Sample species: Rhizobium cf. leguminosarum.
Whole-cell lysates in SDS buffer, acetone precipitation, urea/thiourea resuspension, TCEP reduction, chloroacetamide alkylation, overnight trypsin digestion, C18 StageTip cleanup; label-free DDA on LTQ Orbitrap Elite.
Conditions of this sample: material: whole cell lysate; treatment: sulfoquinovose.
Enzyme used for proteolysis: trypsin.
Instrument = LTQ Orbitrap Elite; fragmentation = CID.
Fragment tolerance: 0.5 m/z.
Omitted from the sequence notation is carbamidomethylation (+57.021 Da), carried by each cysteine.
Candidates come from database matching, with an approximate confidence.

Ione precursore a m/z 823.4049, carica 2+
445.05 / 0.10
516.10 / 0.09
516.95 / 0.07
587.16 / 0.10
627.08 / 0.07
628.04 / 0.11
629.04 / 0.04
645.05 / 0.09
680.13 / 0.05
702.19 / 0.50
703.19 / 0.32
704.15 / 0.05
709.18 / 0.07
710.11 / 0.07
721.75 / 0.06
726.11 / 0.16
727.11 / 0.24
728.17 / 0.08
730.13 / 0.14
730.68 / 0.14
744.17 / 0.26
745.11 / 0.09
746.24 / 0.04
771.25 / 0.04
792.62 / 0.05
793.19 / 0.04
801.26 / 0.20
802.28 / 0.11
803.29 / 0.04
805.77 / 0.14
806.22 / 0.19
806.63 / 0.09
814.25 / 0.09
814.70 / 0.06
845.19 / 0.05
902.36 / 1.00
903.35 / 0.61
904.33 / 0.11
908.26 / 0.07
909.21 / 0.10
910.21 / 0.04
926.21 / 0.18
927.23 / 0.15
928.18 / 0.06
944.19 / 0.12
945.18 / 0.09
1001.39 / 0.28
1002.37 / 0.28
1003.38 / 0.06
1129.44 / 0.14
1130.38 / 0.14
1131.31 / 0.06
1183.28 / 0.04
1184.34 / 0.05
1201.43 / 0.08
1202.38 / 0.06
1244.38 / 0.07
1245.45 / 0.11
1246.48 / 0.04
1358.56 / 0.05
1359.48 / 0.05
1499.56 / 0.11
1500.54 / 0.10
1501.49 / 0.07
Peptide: DATNDQVTVDAANAIK (confidence 0.99)
Molecular formula: C67H112N20O28
Precursor error: -0.1 ppm
Matched intensity: 69%
Bonds covered: 12 of 15
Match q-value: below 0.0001
Neutral mass: 1644.795 Da
Fragment matches:
ion	m/z
y4	445.05
y5	516.10
y6	587.16
b6-18	627.08
b6-17	628.04
b6-17 iso1	629.04
b6	645.05
y7	702.19
b7-18	726.11
b7-17	727.11
b7-17 iso1	728.17
y14^2+	730.68
b7	744.17
b7 iso1	745.11
y8	801.26
y8 iso1	802.28
p-18^2+	814.25
b8	845.19
y9	902.36
y9 iso1	903.35
b9-18	926.21
b9	944.19
b9 iso1	945.18
y10	1001.39
y11	1129.44
b11	1130.38
b11 iso1	1131.31
b12-18	1183.28
b12-17	1184.34
b12	1201.43
b12 iso1	1202.38
y12	1244.38
y13	1358.56
y13 iso1	1359.48
b15	1499.56
b15 iso1	1500.54